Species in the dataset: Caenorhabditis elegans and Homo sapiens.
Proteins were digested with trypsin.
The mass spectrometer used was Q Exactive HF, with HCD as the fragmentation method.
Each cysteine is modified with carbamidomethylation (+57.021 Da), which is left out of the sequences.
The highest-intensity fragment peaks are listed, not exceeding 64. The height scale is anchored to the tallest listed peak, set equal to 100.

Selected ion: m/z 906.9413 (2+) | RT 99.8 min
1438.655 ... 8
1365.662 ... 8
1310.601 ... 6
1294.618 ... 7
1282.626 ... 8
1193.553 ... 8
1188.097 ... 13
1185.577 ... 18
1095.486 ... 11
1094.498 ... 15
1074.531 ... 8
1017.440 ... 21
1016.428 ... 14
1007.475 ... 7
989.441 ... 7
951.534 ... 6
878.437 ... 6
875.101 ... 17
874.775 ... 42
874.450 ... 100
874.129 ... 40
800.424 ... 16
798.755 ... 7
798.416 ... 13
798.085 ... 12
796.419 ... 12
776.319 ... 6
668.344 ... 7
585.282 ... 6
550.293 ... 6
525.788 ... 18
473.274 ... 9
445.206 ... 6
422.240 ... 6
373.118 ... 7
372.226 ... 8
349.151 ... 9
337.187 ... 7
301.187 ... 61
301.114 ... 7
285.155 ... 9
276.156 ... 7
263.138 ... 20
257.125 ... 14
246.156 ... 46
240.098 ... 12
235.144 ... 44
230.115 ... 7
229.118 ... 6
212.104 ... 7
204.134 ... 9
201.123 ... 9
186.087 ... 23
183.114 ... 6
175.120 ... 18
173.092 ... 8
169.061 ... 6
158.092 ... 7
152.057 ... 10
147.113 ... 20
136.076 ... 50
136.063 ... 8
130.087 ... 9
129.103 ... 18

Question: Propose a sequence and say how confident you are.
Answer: YVGQATVSEFEETAPGK (prob. 0.99)

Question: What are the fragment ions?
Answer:
- 129.103: y1-18
- 130.087: y1-17
- 136.076: immonium Y
- 147.113: y1
- 204.134: y2
- 235.144: a2
- 257.125: int GQA
- 263.138: b2
- 285.155: int VGQ
- 301.187: y3
- 372.226: y4
- 473.274: y5
- 585.282: y6-17
- 878.437: y8
- 989.441: y9-18
- 1007.475: y9
- 1094.498: y10
- 1193.553: y11
- 1294.618: y12
- 1365.662: y13

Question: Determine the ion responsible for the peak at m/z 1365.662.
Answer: m/z 1365.662 represents y13, namely the last 13 residues (ATVSEFEETAPGK), charge 1+.

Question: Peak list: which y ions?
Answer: y1, y2, y3, y4, y5, y8, y9, y10, y11, y12 and y13.

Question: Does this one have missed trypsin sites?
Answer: Count: 0.

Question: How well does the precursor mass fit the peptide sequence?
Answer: We calculate m/z 906.9362, so the error is +5.7 ppm.